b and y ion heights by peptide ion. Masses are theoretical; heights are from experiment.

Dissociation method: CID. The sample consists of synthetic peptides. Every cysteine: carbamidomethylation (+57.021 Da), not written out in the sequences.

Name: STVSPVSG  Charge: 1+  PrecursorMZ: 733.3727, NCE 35
288.1554,15.0 "b3"
359.1925,100.0 "y4"
375.1874,4.0 "b4"
446.2245,43.0 "y5"
472.2402,4.0 "b5"
545.2930,11.0 "y6"
571.3086,53.0 "b6"
658.3406,45.0 "b7"

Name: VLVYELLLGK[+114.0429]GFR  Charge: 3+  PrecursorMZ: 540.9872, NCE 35
213.1598,15.0 "b2"
311.1770,2.0 "y4^2"
312.2282,3.0 "b3"
322.1874,2.0 "y2"
339.6877,5.0 "y5^2"
379.2088,5.0 "y3"
396.2298,8.0 "y6^2"
452.7718,2.0 "y7^2"
509.3138,3.0 "y8^2"
573.8351,3.0 "y9^2"
621.3467,2.0 "y4"
655.3668,25.0 "y10^2"
678.3682,8.0 "y5"
704.9010,100.0 "y11^2"
717.4182,2.0 "b6"
761.4431,8.0 "y12^2"
791.4523,3.0 "y6"
830.5022,4.0 "b7"
943.5863,1.0 "b8"

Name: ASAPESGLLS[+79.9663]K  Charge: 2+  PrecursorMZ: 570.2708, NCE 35
230.1135,10.0 "b3"
299.1540,3.0 "y5^2"
314.1112,6.0 "y2"
327.1663,3.0 "b4"
407.1913,71.0 "y7^2"
427.1952,6.0 "y3"
456.2089,100.0 "b5"
491.2363,82.0 "y9^2"
534.7523,15.0 "y10^2"
540.2793,14.0 "y4"
543.2409,25.0 "b6"
597.3008,7.0 "y5"
600.2624,2.0 "b7"
684.3328,14.0 "y6"
713.3464,7.0 "b8"
813.3754,17.0 "y7"
826.4305,9.0 "b9"
910.4282,98.0 "y8"
981.4653,9.0 "y9"
993.4289,3.0 "b10"

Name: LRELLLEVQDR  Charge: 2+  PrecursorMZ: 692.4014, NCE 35
270.1924,11.0 "b2"
290.1459,1.0 "y2"
313.2052,2.0 "b5^2"
323.6614,1.0 "y5^2"
399.2350,10.0 "b3"
418.2045,6.0 "y3"
434.2686,2.0 "b7^2"
483.8028,5.0 "b8^2"
493.2875,2.0 "y8^2"
512.3191,7.0 "b4"
517.2729,66.0 "y4"
547.8320,2.0 "b9^2"
557.8088,4.0 "y9^2"
605.3455,7.0 "b10^2"
625.4032,15.0 "b5"
635.8593,23.0 "y10^2"
646.3155,36.0 "y5"
738.4872,26.0 "b6"
759.3995,36.0 "y6"
867.5298,79.0 "b7"
872.4836,25.0 "y7"
966.5983,18.0 "b8"
985.5677,26.0 "y8"
1094.6569,14.0 "b9"
1114.6102,49.0 "y9"
1209.6837,100.0 "b10"

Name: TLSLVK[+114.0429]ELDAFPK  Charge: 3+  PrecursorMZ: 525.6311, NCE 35
215.1390,13.0 "b2"
244.1656,4.0 "y2"
302.1711,1.0 "b3"
345.6947,2.0 "y6^2"
391.2340,3.0 "y3"
462.2711,5.0 "y4"
499.7977,4.0 "b8^2"
514.3235,3.0 "b5"
531.2849,2.0 "y8^2"
557.3112,1.0 "b9^2"
577.2980,14.0 "y5"
580.8192,6.0 "y9^2"
637.3611,8.0 "y10^2"
680.8772,100.0 "y11^2"
690.3821,6.0 "y6"
737.4192,2.0 "y12^2"
756.4614,1.0 "b6"
819.4247,4.0 "y7"
885.5040,1.0 "b7"

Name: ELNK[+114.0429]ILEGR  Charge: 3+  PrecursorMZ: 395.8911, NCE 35
175.1190,3.0 "y1"
181.0951,2.0 "y3^2"
232.1404,26.0 "y2"
237.6372,24.0 "y4^2"
243.1339,5.0 "b2"
294.1792,8.0 "y5^2"
300.1610,2.0 "b4^2"
357.1768,20.0 "b3"
361.1830,84.0 "y3"
413.2451,16.0 "b6^2"
415.2481,2.0 "y6^2"
472.2696,5.0 "y7^2"
474.2671,100.0 "y4"
477.7664,6.0 "b7^2"
506.2771,1.0 "b8^2"
528.8116,2.0 "y8^2"
587.3511,7.0 "y5"
599.3148,2.0 "b4"
712.3988,4.0 "b5"

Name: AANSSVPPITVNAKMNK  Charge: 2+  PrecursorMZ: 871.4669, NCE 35
530.2569,3.0 "b6"
606.8421,11.0 "y11^2"
656.3763,2.0 "y12^2"
705.3712,2.0 "y6"
743.4083,2.0 "y14^2"
800.4298,2.0 "y15^2"
804.4396,2.0 "y7"
835.9484,1.0 "y16^2"
837.4465,3.0 "b9"
905.4873,5.0 "y8"
1115.6241,4.0 "y10"
1212.6769,100.0 "y11"
1311.7454,4.0 "y12"

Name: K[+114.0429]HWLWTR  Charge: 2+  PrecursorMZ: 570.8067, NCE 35
175.1190,8.0 "y1"
276.1666,14.0 "y2"
288.1686,2.0 "y4^2"
380.2041,70.0 "b2"
381.2083,15.0 "y5^2"
449.7378,22.0 "y6^2"
462.2459,34.0 "y3"
483.7509,3.0 "b6^2"
566.2834,4.0 "b3"
575.3300,6.0 "y4"
679.3674,18.0 "b4"
761.4093,100.0 "y5"
865.4468,11.0 "b5"
898.4683,11.0 "y6"
966.4944,6.0 "b6"

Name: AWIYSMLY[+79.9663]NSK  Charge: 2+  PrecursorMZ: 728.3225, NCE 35
234.1448,2.0 "y2"
258.1237,41.0 "b2"
348.1878,12.0 "y3"
371.2078,37.0 "b3"
534.2711,18.0 "b4"
543.2223,2.0 "y8^2"
591.2174,51.0 "y4"
599.7643,17.0 "y9^2"
621.3031,13.0 "b5"
692.8040,5.0 "y10^2"
704.3015,35.0 "y5"
752.3436,13.0 "b6"
835.3420,35.0 "y6"
865.4277,22.0 "b7"
922.3740,90.0 "y7"
1085.4374,100.0 "y8"
1108.4573,17.0 "b8"
1198.5214,44.0 "y9"
1222.5002,5.0 "b9"
1309.5323,10.0 "b10"

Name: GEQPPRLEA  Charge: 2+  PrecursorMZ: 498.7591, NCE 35
187.0713,8.0 "b2"
315.1299,16.0 "b3"
341.6978,4.0 "y6^2"
389.7140,8.0 "b7^2"
405.7271,16.0 "y7^2"
412.1827,2.7 "b4"
454.2352,57.3 "b8^2"
470.2484,49.3 "y8^2"
585.3355,4.0 "y5"
665.3365,2.7 "b6"
682.3882,100.0 "y6"
778.4206,5.3 "b7"
810.4468,2.7 "y7"

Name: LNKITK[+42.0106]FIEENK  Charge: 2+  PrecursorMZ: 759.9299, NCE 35
228.1343,1.0 "b2"
261.1557,8.0 "y2"
356.2292,10.0 "b3"
370.7369,1.0 "b6^2"
390.1983,7.0 "y3"
469.3133,28.0 "b4"
500.8131,8.0 "b8^2"
519.2409,24.0 "y4"
525.7769,2.0 "y8^2"
565.3344,1.0 "b9^2"
570.3610,8.0 "b5"
629.8557,3.0 "b10^2"
632.3250,15.0 "y5"
646.3665,44.0 "y10^2"
686.8772,5.0 "b11^2"
703.3879,16.0 "y11^2"
740.4665,27.0 "b6"
779.3934,32.0 "y6"
887.5349,14.0 "b7"
949.4989,25.0 "y7"
1000.6190,30.0 "b8"
1050.5466,100.0 "y8"
1129.6616,19.0 "b9"
1163.6306,55.0 "y9"
1258.7042,18.0 "b10"
1291.7256,7.0 "y10"
1372.7471,8.0 "b11"

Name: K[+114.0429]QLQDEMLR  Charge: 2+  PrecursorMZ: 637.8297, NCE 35
288.2030,5.0 "y2"
371.2037,18.0 "b2"
419.2435,14.0 "y3"
484.2878,23.0 "b3"
516.7607,1.0 "y8^2"
548.2861,29.0 "y4"
612.3464,10.0 "b4"
663.3130,28.0 "y5"
727.3734,16.0 "b5"
791.3716,40.0 "y6"
856.4159,5.0 "b6"
904.4557,100.0 "y7"
987.4564,5.0 "b7"
1032.5143,8.0 "y8"
1100.5405,8.0 "b8"

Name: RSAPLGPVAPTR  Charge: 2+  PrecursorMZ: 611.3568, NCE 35
175.1190,10.0 "y1"
244.1404,8.0 "b2"
276.1666,3.0 "y2"
291.6715,2.0 "b6^2"
315.1775,8.0 "b3"
340.1979,5.0 "b7^2"
349.2032,2.0 "y7^2"
373.2194,12.0 "y3"
389.7321,6.0 "b8^2"
412.2303,2.0 "b4"
425.2507,3.0 "b9^2"
444.2565,9.0 "y4"
454.2716,13.0 "y9^2"
473.7771,2.0 "b10^2"
489.7902,8.0 "y10^2"
524.3009,16.0 "b11^2"
525.3143,20.0 "b5"
533.3062,10.0 "y11^2"
543.3250,4.0 "y5"
582.3358,39.0 "b6"
640.3777,15.0 "y6"
679.3886,7.0 "b7"
697.3992,27.0 "y7"
778.4570,41.0 "b8"
810.4832,8.0 "y8"
849.4941,100.0 "b9"
907.5359,37.0 "y9"
946.5469,4.0 "b10"
978.5731,32.0 "y10"
1047.5946,41.0 "b11"
1065.6051,53.0 "y11"